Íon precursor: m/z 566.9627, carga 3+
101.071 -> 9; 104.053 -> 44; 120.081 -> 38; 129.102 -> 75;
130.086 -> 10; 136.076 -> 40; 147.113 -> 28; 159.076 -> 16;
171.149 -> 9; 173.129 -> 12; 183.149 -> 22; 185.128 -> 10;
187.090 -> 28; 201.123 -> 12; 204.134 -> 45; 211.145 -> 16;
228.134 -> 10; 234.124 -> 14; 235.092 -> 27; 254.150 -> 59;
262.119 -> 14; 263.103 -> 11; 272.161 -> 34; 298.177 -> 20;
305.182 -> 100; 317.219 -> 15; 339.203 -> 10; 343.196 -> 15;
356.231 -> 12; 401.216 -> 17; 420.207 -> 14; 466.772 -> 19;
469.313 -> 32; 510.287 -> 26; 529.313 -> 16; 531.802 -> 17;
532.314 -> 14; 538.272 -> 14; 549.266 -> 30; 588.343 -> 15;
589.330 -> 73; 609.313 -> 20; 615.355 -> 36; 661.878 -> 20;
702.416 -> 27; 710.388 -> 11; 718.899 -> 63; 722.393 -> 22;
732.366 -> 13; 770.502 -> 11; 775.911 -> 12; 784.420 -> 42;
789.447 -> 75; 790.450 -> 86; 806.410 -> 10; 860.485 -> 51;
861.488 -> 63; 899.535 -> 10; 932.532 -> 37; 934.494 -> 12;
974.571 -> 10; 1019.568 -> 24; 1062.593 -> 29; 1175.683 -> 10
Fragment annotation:
y1-H2O: 129.102
y11 2+: 718.899
M immonium: 104.053
y12 2+: 784.420
Y immonium: 136.076
F immonium: 120.081
y8: 1062.593
y1: 147.113
a2: 235.092
y10 2+: 661.878
y8 2+: 531.802
y9 2+: 588.343
y12-NH3 2+: 775.911
y11-NH3 2+: 710.388
y7: 899.535
y1-NH3: 130.086
y9: 1175.683
Suggested sequence: MMNFIYEKRPELK
Probability: 99%
Close rivals: none close
Chemical formula: C77H123N19O20S2 | Calculated mass: 1697.8633 Da | Precursor error: +1.7 ppm | Bonds covered: 7 of 12 | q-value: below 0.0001 | Taxon: Cellulophaga lytica | Observed mass: 1697.866 Da | Order not fixed by the main ion series: E7-L12

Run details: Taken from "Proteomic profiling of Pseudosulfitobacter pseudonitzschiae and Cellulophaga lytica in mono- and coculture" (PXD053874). The study's record names Cellulophaga lytica and Pseudosulfitobacter pseudonitzschiae. Sample conditions: material: cells from agar colonies; medium: RMAR agar (1.2% agar). The protease here was trypsin. Instrument: Orbitrap Exploris 480; fragmentation: HCD.